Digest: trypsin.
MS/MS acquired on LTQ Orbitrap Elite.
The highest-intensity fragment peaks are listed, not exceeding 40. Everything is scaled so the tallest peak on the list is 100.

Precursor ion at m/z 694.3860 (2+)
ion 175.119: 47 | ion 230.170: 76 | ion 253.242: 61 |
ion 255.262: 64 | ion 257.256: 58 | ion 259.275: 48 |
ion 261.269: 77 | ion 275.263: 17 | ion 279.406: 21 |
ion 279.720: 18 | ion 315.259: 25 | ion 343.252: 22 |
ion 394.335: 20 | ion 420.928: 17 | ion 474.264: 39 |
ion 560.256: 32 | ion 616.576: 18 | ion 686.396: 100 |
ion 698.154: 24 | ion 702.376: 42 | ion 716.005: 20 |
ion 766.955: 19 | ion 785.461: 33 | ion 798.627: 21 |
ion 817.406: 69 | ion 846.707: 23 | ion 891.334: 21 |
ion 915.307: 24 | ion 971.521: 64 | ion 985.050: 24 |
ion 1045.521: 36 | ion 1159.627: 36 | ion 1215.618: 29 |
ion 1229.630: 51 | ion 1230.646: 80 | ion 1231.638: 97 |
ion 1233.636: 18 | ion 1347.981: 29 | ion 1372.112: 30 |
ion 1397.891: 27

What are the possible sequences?
[TMT6plex]-LLDDVEGIER
Assignment confidence: 99%

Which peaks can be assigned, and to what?
175.119,y1
230.170,whole tag
315.259,a1
343.252,b1
474.264,y4
686.396,b4
702.376,y6
785.461,b5
817.406,y7
971.521,b7
1045.521,y9

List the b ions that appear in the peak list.
b1, b4, b5 and b7.